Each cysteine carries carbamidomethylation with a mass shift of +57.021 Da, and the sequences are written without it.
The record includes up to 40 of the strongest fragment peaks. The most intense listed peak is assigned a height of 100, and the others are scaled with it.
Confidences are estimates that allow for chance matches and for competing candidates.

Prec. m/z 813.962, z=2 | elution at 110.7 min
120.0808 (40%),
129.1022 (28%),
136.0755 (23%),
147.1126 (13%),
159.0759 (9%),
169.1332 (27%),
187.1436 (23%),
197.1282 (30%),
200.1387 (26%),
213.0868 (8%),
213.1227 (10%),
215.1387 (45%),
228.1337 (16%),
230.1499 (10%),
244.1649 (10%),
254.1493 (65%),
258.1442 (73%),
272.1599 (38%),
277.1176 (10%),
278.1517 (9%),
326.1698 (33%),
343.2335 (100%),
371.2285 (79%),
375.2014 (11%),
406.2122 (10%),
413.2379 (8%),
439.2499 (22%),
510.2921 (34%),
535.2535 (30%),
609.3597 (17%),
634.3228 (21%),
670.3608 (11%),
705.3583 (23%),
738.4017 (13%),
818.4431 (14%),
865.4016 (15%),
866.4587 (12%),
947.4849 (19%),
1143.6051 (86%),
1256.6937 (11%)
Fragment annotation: -
Candidates, best first: unassigned
Neutral mass: 1625.909 Da

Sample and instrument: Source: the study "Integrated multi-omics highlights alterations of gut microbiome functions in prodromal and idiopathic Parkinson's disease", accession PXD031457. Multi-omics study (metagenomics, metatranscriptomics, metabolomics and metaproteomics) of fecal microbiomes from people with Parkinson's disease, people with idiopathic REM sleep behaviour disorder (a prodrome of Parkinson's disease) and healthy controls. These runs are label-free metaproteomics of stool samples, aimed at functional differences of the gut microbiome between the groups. Sample details: organism: human gut metagenome; material: feces. Proteins were subjected to digestion with trypsin. Measurements were performed with Q Exactive HF as the instrument.